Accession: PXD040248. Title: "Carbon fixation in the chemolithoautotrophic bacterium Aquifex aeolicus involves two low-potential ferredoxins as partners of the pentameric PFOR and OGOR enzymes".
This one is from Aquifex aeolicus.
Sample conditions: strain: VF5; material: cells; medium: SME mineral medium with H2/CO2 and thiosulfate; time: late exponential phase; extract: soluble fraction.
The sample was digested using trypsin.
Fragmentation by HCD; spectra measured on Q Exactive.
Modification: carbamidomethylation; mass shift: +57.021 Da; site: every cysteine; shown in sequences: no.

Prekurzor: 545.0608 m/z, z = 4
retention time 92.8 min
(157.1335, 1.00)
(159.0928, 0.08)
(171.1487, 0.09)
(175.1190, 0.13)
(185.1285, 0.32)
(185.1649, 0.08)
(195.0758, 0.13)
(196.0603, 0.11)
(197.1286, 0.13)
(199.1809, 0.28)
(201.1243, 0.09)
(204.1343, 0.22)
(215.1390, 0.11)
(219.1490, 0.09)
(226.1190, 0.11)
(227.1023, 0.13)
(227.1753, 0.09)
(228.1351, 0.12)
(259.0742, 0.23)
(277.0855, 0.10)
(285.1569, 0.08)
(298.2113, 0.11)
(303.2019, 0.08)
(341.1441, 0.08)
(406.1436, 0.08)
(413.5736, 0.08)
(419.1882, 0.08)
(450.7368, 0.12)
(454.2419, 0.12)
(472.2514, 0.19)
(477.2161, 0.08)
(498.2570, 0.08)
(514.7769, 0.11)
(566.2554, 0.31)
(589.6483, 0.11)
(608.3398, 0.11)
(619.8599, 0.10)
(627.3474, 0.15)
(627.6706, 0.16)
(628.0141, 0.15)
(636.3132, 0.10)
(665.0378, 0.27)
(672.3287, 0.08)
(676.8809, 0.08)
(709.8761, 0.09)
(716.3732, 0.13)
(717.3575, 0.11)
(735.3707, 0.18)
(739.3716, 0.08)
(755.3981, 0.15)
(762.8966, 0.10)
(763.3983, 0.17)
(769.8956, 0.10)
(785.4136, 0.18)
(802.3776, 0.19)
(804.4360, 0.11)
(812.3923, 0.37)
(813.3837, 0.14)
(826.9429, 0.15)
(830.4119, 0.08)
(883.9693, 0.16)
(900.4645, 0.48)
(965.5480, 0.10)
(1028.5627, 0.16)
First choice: AILLNKDGNPIKPEEIEVGK (prob. 99%)
PTMs: none
Formula: C97H165N25O31
Mass error: +1.7 ppm
Share of listed intensity explained: 49%
Cleavages seen: 11 of 19
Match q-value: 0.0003
Residues whose order the peaks leave open: A1-I2, D7-G8, P10-I11, P13-E17, G19-K20
Fragment matches: 157.1335 -> a(2) | 185.1285 -> b(2) | 199.1809 -> internal-IL-CO | 204.1343 -> y(2) | 227.1023 -> internal-PE | 227.1753 -> internal-IL | 228.1351 -> internal-LN | 298.2113 -> b(3) | 303.2019 -> y(3) | 413.5736 -> y(11)^3 | 450.7368 -> y(8)^2 | 514.7769 -> y(9)^2 | 589.6483 -> y(16)^3 | 619.8599 -> y(11)^2 | 627.3474 -> y(17)^3 | 665.0378 -> y(18)^3 | 676.8809 -> y(12)^2 | 762.8966 -> y(14)^2 | 763.3983 -> y(14)^2+i | 785.4136 -> y(7)-H2O | 826.9429 -> y(15)^2 | 883.9693 -> y(16)^2 | 900.4645 -> y(8) | 1028.5627 -> y(9)